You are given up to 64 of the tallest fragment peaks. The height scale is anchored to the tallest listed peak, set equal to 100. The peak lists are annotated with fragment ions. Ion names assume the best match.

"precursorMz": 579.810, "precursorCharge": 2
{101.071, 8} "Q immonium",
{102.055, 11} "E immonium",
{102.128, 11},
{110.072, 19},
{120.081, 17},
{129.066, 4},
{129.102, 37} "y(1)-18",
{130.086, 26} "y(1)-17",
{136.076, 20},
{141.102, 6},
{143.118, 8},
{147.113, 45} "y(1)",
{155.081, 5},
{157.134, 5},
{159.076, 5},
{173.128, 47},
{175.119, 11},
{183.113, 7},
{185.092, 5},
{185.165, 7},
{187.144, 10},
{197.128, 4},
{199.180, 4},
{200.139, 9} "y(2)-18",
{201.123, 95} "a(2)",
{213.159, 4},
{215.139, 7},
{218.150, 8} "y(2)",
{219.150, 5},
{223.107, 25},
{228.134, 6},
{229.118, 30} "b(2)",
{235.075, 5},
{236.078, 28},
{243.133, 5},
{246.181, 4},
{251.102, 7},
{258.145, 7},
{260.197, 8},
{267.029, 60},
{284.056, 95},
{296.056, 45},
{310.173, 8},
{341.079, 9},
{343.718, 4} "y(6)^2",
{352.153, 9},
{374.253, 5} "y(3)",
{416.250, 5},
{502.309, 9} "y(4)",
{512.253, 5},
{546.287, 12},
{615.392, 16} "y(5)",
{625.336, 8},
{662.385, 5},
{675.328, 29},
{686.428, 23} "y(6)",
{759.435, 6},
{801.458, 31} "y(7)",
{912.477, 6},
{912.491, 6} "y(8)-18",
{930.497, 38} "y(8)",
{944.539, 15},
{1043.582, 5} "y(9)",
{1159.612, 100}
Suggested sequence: DLEDALQRAK, near certain
Mods: none | Chemical formula: C48H83N15O18 | Monoisotopic mass: 1157.6041 Da | Bond coverage: 9 of 9 | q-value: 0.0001

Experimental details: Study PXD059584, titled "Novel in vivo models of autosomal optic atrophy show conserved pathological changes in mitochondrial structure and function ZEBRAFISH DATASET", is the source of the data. The specimen is from Danio rerio. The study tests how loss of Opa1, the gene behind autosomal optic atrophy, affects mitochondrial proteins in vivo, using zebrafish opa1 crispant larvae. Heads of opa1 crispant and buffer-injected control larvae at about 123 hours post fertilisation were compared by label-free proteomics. Proteolytic enzyme: trypsin. Measured on Q Exactive. The peak lists were processed by MaxQuant, which moves fragments of known charge to their 1+ m/z.